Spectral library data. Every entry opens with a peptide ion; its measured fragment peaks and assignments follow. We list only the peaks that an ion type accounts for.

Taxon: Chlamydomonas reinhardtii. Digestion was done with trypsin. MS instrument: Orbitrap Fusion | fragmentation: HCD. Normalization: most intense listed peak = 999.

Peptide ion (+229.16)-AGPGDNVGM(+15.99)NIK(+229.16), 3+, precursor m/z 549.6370
205.064	58	int(GM(+15.99))
230.171	96	tag ion
301.208	55	b1
319.107	58	int(GM(+15.99)N)
358.229	135	b2
376.276	729	y1
398.214	55	y9³⁺
489.361	210	y2
512.305	122	b4
586.378	69	y3-NH3
603.404	417	y3
627.331	396	b5
686.442	69	y4-CH4SO
713.380	54	a6
723.362	44	b6-H2O
741.375	999	b6
750.438	65	y4
790.435	41	y5-NH3
807.462	198	y5
812.450	135	a7
840.443	235	b7
880.438	43	b8-NH3
897.465	191	b8
P(correct): 99%